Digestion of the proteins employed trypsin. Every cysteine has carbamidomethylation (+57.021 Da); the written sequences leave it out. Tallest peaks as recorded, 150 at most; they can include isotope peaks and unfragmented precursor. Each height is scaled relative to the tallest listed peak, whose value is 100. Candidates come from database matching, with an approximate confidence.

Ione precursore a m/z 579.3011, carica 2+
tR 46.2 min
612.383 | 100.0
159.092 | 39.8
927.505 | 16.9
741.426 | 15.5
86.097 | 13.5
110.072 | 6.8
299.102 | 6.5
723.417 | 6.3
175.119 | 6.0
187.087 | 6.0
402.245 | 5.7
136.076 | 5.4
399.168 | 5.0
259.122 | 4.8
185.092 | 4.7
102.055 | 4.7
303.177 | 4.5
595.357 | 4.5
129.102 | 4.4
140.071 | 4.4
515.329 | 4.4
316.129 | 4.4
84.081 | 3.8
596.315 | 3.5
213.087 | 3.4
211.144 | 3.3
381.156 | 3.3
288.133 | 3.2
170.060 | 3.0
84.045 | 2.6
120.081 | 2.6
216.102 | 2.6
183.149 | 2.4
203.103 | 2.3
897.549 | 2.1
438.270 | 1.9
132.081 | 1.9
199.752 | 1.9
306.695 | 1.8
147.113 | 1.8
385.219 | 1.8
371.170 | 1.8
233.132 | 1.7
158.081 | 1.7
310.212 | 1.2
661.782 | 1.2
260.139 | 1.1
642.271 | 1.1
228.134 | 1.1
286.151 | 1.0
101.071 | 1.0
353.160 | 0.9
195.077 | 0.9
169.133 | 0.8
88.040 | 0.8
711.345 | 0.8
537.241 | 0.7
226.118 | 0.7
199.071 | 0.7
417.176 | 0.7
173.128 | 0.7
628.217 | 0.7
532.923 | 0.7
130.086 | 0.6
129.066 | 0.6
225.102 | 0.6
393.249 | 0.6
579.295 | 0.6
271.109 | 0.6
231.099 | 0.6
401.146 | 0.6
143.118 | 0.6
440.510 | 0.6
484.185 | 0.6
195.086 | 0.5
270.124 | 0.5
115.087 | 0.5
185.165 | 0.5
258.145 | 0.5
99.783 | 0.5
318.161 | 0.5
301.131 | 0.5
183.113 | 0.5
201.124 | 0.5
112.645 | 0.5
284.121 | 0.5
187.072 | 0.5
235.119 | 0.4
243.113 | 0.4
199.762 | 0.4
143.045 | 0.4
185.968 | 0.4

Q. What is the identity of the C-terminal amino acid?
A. Arginine (R)

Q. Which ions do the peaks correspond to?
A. 84.045 -> E-H2O immonium, 86.097 -> L/I immonium, 101.071 -> Q immonium, 102.055 -> a1, 159.092 -> W immonium, 175.119 -> y1, 183.149 -> int PL-CO, 203.103 -> a2, 211.144 -> int PL, 213.087 -> b2-H2O, 228.134 -> int VQ, 231.099 -> b2, 260.139 -> int TW-CO, 270.124 -> int TW-H2O, 286.151 -> y2-NH3, 288.133 -> int TW, 303.177 -> y2, 306.695 -> y5 2+, 310.212 -> int PLV, 316.129 -> int WE, 385.219 -> y3-NH3, 399.168 -> b3-H2O, 402.245 -> y3, 417.176 -> b3, 438.270 -> int PLVQ, 515.329 -> y4, 595.357 -> y5-NH3, 612.383 -> y5, 723.417 -> y6-H2O, 741.426 -> y6, 927.505 -> y7

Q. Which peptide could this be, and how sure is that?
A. ETWEPLVQR, very strong

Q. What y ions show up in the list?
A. y1, y2, y3, y4, y5, y6 and y7.